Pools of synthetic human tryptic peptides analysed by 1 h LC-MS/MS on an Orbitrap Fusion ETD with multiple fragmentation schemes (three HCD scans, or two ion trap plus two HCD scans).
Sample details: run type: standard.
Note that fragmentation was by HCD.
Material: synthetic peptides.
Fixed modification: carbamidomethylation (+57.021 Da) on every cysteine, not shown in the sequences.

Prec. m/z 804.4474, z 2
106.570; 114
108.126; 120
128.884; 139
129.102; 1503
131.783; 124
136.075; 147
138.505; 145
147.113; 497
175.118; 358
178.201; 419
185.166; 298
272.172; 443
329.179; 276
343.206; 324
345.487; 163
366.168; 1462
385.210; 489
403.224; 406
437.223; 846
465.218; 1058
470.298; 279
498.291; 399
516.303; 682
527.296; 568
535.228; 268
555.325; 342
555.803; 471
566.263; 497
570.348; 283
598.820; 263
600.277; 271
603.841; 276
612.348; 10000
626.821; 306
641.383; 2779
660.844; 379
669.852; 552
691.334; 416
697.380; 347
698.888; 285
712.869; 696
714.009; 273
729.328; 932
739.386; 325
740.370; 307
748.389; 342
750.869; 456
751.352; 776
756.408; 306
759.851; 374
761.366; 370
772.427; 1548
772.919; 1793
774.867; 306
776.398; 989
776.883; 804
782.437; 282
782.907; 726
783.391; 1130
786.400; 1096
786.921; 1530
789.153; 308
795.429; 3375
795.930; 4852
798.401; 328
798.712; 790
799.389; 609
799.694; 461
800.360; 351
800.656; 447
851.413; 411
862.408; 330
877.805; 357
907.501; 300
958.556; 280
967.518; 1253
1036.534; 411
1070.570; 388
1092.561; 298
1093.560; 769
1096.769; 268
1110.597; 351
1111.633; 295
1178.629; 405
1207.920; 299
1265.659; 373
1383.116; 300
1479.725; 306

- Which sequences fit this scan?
  LVGDLGPSLDAARAPR
Reliability: 99%

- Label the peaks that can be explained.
  175.118 y1, 185.166 a2, 272.172 y2, 343.206 y3, 385.210 b4, 470.298 a5, 498.291 b5, 527.296 y10²⁺, 555.325 b6, 555.803 y11²⁺, 570.348 y5, 603.841 y12-NH3²⁺, 612.348 y12²⁺, 641.383 y6, 660.844 y13-H2O²⁺, 669.852 y13²⁺, 739.386 b8, 756.408 y7, 795.429 precursor-H2O²⁺, 795.930 precursor-NH3²⁺, 967.518 b10, 1036.534 y10-NH3, 1093.560 y11-NH3, 1110.597 y11

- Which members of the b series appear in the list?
  b4, b5, b6, b8 and b10.

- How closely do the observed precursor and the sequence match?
  The deviation from the calculated m/z of 804.4468 is +0.7 ppm.

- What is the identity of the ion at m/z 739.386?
  The ion b8 accounts for m/z 739.386: the first 8 residues (LVGDLGPS), charge 1+.

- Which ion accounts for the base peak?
  m/z 612.348 is due to y12²⁺, that is, the last 12 residues (LGPSLDAARAPR), charge 2+.